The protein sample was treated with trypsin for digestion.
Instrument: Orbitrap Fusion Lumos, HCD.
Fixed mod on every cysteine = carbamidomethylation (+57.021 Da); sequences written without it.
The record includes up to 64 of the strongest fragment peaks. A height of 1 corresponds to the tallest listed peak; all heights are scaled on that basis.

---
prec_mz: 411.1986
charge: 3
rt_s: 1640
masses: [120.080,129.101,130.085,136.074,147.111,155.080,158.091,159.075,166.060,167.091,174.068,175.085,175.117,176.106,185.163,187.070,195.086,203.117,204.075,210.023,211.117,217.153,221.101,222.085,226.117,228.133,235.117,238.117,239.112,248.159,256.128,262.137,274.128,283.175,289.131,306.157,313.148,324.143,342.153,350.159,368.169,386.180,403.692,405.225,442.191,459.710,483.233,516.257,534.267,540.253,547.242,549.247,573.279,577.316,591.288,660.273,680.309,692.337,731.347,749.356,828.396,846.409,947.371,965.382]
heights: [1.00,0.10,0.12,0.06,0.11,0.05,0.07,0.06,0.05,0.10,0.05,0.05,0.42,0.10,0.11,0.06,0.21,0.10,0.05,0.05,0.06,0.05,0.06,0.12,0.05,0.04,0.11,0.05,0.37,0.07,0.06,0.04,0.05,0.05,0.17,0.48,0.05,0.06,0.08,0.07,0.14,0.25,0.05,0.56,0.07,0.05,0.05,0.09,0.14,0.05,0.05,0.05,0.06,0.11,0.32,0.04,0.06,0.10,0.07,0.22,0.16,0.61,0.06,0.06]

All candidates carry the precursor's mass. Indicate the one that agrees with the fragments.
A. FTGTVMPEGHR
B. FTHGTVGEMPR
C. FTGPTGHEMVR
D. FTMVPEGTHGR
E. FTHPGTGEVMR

Answer: E

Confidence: 0.99
Identified fragments: 175.12 [y1], 306.16 [y2], 405.23 [y3], 203.12 [y3(2+)], 534.27 [y4], 591.29 [y5], 692.34 [y6], 749.36 [y7], 846.41 [y8], 386.18 [b3], 483.23 [b4], 540.25 [b5], 158.09 [y1-NH3], 289.13 [y2-NH3], 516.26 [y4-H2O], 573.28 [y5-H2O], 731.35 [y7-H2O], 828.40 [y8-H2O], 368.17 [b3-H2O], 680.31 [b7-H2O], 155.08 [int(PG)], 159.08 [int(GT)], 187.07 [int(GE)], 211.12 [int(TH-CO)], 221.10 [int(TH-H2O)], 235.12 [int(HP)], 238.12 [int(PGT-H2O)], 239.11 [int(TH)], 256.13 [int(PGT)], 313.15 [int(PGTG)], 442.19 [int(PGTGE)], 120.08 [Imm-F]